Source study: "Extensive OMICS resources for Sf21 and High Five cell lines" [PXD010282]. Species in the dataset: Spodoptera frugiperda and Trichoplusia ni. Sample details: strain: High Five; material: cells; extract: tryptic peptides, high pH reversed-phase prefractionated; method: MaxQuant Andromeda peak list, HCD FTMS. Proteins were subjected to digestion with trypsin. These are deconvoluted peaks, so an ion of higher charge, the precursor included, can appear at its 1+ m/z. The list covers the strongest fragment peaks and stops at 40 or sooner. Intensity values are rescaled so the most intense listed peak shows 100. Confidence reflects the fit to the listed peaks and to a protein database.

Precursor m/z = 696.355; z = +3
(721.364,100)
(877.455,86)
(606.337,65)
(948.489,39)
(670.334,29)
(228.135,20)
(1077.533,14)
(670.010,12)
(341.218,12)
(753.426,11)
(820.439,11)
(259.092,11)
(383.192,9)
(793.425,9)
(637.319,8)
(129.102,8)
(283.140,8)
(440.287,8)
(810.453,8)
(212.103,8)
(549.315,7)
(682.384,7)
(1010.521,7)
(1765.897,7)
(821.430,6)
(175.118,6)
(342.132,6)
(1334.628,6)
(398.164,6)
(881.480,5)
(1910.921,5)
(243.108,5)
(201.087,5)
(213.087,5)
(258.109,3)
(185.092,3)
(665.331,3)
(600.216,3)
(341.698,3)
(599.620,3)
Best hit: VQLVNQAGAEEAGVDGGGLFR
Confidence: high
Also possible: none close
Modifications: none | Molecular formula: C89H143N27O31 | Matched intensity: 78% | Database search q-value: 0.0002 | From protein: Ubiquitin-protein ligase E3C (LOC113501769, A0A7E5WEE7) | Location: 774-794 | Order not fixed by the main ion series: V1-Q2, N5-Q6, G17-L19
Peak assignments:
175.12  y1
201.09  int(AE)
228.14  b2
243.11  int(NQ)
258.11  int(GAE)
259.09  int(EE)
341.22  b3
440.29  b4
549.32  y5
606.34  y6
682.38  b6
721.36  y7
753.43  b7
793.43  b8-NH3
810.45  b8
820.44  y8
877.46  y9
881.48  b9
948.49  y10
1010.52  b10
1077.53  y11
1334.63  y14
1765.90  b19